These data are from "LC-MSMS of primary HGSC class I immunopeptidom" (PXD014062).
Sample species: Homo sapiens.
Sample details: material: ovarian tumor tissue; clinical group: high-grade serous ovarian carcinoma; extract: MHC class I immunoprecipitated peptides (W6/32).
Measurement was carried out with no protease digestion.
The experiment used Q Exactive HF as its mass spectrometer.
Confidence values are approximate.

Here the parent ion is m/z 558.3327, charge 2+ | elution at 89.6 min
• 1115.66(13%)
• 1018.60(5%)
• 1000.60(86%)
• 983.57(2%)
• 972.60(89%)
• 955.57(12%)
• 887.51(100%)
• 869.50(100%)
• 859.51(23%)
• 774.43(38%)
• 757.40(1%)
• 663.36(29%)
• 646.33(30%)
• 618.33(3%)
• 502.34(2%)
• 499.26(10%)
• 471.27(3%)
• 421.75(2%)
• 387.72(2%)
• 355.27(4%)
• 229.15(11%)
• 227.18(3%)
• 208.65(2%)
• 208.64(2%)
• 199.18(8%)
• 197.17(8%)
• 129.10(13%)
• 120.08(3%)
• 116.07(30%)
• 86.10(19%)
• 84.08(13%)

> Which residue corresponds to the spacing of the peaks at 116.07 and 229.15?
Between the peaks lies a gap of 113.08, matching leucine or isoleucine (L/I), for which the residue mass is 113.08.

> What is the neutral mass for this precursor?
Taking the proton mass 1.00728 off the m/z and then multiplying by 2 gives 1114.651 Da.

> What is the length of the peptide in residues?
9 residues.

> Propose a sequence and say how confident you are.
RENVFKLLP
Confidence: secure, 99%
Could also be: nothing close

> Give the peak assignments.
immonium K-NH3 at 84.08 | immonium L/I at 86.10 | y1 at 116.07 | immonium F at 120.08 | internal-LL-CO at 199.18 | internal-LL at 227.18 | y2 at 229.15 | internal-KLL at 355.27 | b6(2+) at 387.72 | a4 at 471.27 | b4 at 499.26 | internal-FKLL at 502.34 | a5 at 618.33 | b5 at 646.33 | b6-NH3 at 757.40 | b6 at 774.43 | a7 at 859.51 | b7-H2O at 869.50 | b7 at 887.51 | a8 at 972.60 | b8-NH3 at 983.57 | b8 at 1000.60 | prec at 1115.66

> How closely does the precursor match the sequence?
Computed m/z 558.3322, giving +0.9 ppm error.